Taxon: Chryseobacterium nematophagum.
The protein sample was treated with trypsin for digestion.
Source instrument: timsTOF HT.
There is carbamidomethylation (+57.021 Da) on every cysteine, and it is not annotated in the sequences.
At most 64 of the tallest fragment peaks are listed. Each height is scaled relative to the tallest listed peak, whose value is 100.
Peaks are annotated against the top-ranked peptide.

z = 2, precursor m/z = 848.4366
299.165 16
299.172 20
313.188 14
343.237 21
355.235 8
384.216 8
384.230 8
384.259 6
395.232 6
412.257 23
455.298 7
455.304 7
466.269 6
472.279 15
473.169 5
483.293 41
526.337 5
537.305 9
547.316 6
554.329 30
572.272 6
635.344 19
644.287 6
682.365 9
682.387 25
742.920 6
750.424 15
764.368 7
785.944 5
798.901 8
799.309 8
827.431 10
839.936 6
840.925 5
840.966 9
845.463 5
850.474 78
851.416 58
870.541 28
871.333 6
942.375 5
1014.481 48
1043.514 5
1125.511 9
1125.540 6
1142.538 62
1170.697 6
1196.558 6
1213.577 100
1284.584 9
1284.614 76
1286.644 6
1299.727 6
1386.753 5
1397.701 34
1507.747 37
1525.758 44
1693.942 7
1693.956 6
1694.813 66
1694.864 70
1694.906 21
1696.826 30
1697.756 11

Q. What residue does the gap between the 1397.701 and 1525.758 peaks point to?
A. Observed difference: 128.057. Matching residue: glutamine (Q). Residue mass: 128.059.

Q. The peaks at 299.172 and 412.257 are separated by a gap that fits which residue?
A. Taking the difference yields 113.085, in agreement with leucine or isoleucine (L/I), residue mass 113.084.

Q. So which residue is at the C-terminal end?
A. Lysine, symbol K.

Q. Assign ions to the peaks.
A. y3 +PVK = 343.24, y4 +E = 472.28, y5 +Y = 635.34, y7 +SE = 851.42, y8 +Y = 1014.48, y9 +Q = 1142.54, y10 +A = 1213.58, y11 +A = 1284.61, y12 +L = 1397.70, y13 +Q = 1525.76, y14++ +A = 798.90, b3 +VAQ = 299.17, b4 +L = 412.26, b5 +A = 483.29, b6 +A = 554.33, b7 +Q = 682.39, b8 +Y = 845.46, y9-NH3 = 1125.51, y10-NH3 = 1196.56, y13-H2O = 1507.75, b4-NH3 = 395.23, b5-NH3 = 466.27, b6-NH3 = 537.31, b10-H2O = 1043.51, a4 = 384.26, a5 = 455.30, a6 = 526.34, internal-AQL = 313.19

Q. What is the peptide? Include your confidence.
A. VAQLAAQYSEYEPVK
Conf.: very high, 99%